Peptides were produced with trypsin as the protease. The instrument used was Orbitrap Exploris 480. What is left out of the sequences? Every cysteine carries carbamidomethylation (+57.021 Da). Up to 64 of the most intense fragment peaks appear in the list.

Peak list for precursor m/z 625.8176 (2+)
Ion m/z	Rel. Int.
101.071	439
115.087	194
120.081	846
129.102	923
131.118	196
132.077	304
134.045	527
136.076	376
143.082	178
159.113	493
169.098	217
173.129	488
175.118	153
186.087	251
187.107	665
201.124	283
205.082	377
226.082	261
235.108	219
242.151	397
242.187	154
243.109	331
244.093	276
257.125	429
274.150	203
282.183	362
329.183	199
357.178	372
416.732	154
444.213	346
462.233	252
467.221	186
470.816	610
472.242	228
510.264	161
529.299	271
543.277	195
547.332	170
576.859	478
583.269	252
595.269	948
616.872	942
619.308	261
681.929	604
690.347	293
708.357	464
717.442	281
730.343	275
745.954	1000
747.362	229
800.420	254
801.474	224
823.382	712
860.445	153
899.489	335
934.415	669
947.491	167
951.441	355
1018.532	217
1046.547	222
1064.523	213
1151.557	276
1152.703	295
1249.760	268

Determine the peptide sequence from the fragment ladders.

Taking the precursor at m/z 625.8176 with its charge of 2+, we get a neutral mass of 1249.621 Da.

Here is the y series, read from the C-terminus and starting from water plus a proton (19.018):
y1 134.045: +115.027 = D
y2 205.082: +71.037 = A
y(n) 595.269: +390.187 = an unassigned stretch
y(n) 708.357: +113.088 = L/I
y(n) 823.382: +115.025 = D
y(n) 951.441: +128.059 = Q
y(n) 1064.523: +113.082 = L/I
y(n) 1151.557: +87.034 = S
Subtract the last y ion from the whole peptide (MH+): 99.07 = V

b ladder (N-terminus first), start = proton (1.007):
b2 187.107: +186.100 = possibly S + V (order not shown)
b(n) 543.277: +356.170 = an unassigned stretch
b(n) 899.489: +356.212 = an unassigned stretch
b(n) 1046.547: +147.058 = F
Step from the last b ion to MH+ less water: 186.07 = possibly W, or A + D, or E + G (order not shown)

Joining the ladders at b 899.489 and y 595.269: 243.12 = possibly D + K, or R + S (order not shown)

From these steps alone: VSLQDL[243.12]FAD. L stands for leucine or isoleucine, which have the same mass.

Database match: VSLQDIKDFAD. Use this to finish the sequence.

KD accounts for the 243.12 gap (calc. 243.122).
Peptide mass: 1249.619 Da (calculated).

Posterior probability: 0.99
Fragment annotation:
- y5, 595.269
- Imm-F, 120.081
- y7, 823.382
- y8-NH3, 934.415
- b2, 187.107
- y1, 134.045
- a2, 159.113
- y6, 708.357
- Imm-Q, 101.071
- y2, 205.082
- internal LQD, 357.178
- b3-H2O, 282.183
- y8, 951.441
- b8, 899.489
- y6-H2O, 690.347
- y10, 1151.557
- internal KDFA, 462.233
- internal DIKD, 472.242
- b9, 1046.547
- b2-H2O, 169.098
- y9, 1064.523
- internal SLQ, 329.183
- b5, 543.277
- y8-H2O++, 467.221